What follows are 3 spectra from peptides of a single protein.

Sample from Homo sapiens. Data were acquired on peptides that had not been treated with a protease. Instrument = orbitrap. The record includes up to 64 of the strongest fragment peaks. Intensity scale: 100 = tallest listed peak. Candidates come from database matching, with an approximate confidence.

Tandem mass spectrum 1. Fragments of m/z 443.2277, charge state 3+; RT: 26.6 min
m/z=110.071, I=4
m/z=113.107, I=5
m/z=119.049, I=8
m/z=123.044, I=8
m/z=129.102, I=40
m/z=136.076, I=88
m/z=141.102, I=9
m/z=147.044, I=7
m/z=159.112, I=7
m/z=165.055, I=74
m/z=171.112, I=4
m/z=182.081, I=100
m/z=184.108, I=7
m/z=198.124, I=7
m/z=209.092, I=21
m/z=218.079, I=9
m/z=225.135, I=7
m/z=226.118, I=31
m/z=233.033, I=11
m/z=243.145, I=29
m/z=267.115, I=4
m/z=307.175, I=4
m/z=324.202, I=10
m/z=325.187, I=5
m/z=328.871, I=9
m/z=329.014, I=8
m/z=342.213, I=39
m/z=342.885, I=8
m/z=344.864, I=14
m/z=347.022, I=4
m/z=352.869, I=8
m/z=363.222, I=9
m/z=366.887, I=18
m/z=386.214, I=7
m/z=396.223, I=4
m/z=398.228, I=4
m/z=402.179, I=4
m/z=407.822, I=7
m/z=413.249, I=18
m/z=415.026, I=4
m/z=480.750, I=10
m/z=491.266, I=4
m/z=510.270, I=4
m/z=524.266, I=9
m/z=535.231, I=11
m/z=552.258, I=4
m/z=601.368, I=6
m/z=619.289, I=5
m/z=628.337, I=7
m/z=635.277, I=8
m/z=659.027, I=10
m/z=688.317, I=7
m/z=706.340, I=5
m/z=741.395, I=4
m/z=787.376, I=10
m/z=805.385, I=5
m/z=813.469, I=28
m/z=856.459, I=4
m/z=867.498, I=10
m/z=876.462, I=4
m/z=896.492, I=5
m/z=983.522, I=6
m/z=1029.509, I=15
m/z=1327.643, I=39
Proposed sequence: NKVASQKGM(ox)SVY
Assignment confidence: 0.99
Ions assigned: 182.08 = y1+ | 136.08 = imm Y | 342.21 = b3+ | 226.12 = b2-NH3+ | 243.15 = b2+ | 413.25 = b4+ | 1029.51 = b10-H2O+ | 480.75 = b9++ | 324.20 = b3-H2O+ | 524.27 = b10++ | 628.34 = b6+ | 225.14 = b2-H2O+ | 198.12 = b4-H2O++ | 983.52 = b10-CH4SO+ | 896.49 = b9-CH4SO+ | 325.19 = b3-NH3+ | 396.22 = b4-NH3+ | 171.11 = int. VA | 398.23 = b8-H2O++

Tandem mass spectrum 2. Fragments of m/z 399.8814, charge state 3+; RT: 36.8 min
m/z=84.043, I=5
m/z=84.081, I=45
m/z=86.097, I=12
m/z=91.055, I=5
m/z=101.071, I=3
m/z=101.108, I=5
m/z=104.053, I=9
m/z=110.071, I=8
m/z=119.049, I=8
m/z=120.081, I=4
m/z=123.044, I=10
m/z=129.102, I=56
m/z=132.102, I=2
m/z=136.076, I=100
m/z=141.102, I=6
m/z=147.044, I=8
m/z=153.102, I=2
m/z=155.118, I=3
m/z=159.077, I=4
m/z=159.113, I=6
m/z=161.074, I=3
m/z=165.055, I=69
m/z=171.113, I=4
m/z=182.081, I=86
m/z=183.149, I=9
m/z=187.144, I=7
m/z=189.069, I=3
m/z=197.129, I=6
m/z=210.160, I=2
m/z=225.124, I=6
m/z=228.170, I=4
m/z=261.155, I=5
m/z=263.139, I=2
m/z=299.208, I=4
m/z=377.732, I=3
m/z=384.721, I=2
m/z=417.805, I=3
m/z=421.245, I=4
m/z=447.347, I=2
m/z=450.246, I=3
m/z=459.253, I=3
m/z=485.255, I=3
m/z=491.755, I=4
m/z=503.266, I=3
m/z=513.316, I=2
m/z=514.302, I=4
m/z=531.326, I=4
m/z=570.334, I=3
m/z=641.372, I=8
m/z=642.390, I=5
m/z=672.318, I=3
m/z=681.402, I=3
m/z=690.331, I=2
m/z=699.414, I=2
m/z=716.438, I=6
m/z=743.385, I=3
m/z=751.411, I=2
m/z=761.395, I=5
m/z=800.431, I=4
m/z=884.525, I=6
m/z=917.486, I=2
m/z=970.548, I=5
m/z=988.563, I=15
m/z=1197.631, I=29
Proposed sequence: KVASQKGMSVY
Assignment confidence: 0.99
Ions assigned: 136.08 = imm Y | 182.08 = y1+ | 84.08 = imm K-NH3 | 1197.63 = prec+ | 104.05 = imm M | 141.10 = b3-H2O++ | 642.39 = b6+ | 84.04 = imm Q-NH3 | 101.11 = a1+ | 514.30 = b5+ | 299.21 = b3+ | 228.17 = b2+ | 101.07 = imm Q | 450.25 = b9-H2O++ | 681.40 = b7-H2O+ | 459.25 = b9++ | 210.16 = b2-H2O+ | 917.49 = b9+ | 699.41 = b7+ | 263.14 = y2-H2O+

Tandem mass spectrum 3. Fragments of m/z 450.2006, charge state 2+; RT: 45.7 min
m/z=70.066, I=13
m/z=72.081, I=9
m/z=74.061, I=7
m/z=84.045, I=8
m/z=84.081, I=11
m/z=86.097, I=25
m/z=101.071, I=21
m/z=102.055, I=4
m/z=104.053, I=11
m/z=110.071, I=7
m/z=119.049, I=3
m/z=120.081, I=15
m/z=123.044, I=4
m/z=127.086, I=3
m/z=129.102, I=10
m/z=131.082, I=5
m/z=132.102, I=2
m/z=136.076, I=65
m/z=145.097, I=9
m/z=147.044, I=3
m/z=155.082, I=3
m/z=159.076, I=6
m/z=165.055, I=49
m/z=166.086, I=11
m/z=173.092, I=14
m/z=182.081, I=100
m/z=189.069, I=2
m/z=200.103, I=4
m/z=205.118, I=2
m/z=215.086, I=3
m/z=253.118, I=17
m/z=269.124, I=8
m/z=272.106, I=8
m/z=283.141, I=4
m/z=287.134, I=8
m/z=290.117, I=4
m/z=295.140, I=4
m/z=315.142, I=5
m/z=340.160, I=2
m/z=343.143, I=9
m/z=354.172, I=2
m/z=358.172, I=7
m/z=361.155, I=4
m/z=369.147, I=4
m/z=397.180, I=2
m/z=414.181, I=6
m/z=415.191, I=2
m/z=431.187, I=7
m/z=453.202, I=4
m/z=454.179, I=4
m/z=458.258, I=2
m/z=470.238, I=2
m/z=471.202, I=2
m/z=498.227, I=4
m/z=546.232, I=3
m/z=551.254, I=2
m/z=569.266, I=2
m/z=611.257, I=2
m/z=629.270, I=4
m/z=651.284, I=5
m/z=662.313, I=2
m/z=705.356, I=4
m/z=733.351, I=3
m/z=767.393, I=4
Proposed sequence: ASQAGMTAY
Assignment confidence: 0.99
Ions assigned: 182.08 = y1+ | 136.08 = imm Y | 101.07 = imm Q | 253.12 = y2+ | 173.09 = int. TA | 104.05 = imm M | 145.10 = int. TA-CO | 84.05 = imm Q-NH3 | 287.13 = b3+ | 269.12 = b3-H2O+ | 272.11 = int. GMT-H2O | 358.17 = b4+ | 74.06 = imm T | 159.08 = b2+ | 131.08 = a2+ | 361.16 = int. AGMT | 629.27 = b7-H2O+ | 290.12 = int. GMT | 200.10 = int. QA | 155.08 = int. TA-H2O | 546.23 = b6+ | 415.19 = b5+ | 340.16 = b4-H2O+ | 189.07 = int. GM | 397.18 = b5-H2O+

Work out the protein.
Calponin-3 (CNN3, Q15417).

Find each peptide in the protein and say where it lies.
ASQAGMTAY (174-182), NKVASQKGMSVY (250-261), KVASQKGMSVY (251-261).

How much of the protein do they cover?
Residue count: 21 covered of 329 total (6%).